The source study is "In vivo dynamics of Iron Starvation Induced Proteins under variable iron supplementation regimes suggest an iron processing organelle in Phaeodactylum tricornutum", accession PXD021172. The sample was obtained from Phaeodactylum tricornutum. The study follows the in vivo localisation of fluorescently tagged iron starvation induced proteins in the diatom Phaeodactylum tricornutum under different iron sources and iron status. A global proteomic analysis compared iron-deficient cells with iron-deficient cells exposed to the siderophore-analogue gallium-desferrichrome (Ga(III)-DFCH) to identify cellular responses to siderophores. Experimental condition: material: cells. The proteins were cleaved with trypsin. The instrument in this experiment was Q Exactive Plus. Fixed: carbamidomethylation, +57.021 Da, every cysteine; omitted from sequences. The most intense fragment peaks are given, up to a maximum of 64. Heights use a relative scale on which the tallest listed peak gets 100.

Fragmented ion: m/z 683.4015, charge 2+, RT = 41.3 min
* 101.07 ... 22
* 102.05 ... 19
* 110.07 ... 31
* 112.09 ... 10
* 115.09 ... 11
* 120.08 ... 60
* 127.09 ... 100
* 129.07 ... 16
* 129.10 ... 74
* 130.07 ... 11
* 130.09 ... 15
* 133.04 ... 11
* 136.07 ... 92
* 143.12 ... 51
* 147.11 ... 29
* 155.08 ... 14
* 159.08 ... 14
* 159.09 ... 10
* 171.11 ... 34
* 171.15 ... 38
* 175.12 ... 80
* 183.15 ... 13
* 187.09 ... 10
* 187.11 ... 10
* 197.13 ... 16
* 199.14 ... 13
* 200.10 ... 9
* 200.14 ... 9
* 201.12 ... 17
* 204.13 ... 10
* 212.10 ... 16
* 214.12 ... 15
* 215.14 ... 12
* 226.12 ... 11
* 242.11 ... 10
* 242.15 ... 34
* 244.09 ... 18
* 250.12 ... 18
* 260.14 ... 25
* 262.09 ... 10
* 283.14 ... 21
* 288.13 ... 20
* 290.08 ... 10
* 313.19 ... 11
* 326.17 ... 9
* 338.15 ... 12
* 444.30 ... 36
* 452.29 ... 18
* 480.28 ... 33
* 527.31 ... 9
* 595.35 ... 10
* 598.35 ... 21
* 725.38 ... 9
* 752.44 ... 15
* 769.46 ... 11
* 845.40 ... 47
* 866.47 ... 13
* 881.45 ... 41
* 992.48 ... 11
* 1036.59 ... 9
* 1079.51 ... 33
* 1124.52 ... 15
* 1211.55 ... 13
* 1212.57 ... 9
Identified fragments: y1 = 175.12 | y3 = 444.30 | y6 = 769.46 | y9^2+ = 527.31 | y11^2+ = 598.35 | b2 = 171.11 | b3 = 242.15 | b4 = 313.19 | y6-NH3 = 752.44 | y7-NH3 = 866.47 | y9-NH3 = 1036.59 | a2 = 143.12 | AAG internal = 200.10 | PLD internal = 326.17 | Imm-R-NH3 = 112.09
Rank 1: AVAAGLNPLDLRR
Probability: 0.99
Formula: C59H104N20O17
Calculated monoisotopic mass: 1364.7888 Da
Precursor mass error: -0.3 ppm
Bonds covered: 6 of 12
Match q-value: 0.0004
From protein: Mitochondria-targeted chaperonin (CPN60_1, B7FQ72)
Location: 130-142
Neutral mass: 1364.788 Da